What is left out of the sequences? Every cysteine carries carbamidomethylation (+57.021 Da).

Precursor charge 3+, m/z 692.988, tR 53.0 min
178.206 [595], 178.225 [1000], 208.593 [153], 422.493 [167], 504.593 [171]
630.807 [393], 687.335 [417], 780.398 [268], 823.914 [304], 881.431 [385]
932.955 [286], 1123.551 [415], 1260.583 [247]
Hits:
1) EGEDSSVIHYDDK[GG]AIER	0.90
Modified residues: a diglycine remnant of ubiquitin on K13 | Calculated mass: 2075.9396 Da | Explained intensity: 51% | Bonds covered: 6 of 16 | Protein match: Chromodomain-helicase-DNA-binding protein 4 (CHD4, Q14839) | Location: 1240-1256 | Species: Homo sapiens | Order not shown by the fragments: E1-E3, S6-V7, Y10-R17
Assignments: 630.807 y(9)^2+, 687.335 y(10)^2+, 780.398 y(12)^2+, 823.914 y(13)^2+, 881.431 y(14)^2+, 1123.551 y(8), 1260.583 y(9)

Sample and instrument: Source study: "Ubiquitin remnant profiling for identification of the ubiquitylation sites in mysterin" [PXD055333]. The sample was prepared from Homo sapiens. Experimental condition: strain: HEK293T; material: cells; genotype: mysterin RING finger mutant (H4014N) overexpression; extract: K-ε-GG ubiquitin remnant peptide enrichment. The enzyme used for digestion was trypsin. Acquisition details: instrument Orbitrap Fusion Lumos, fragmentation HCD.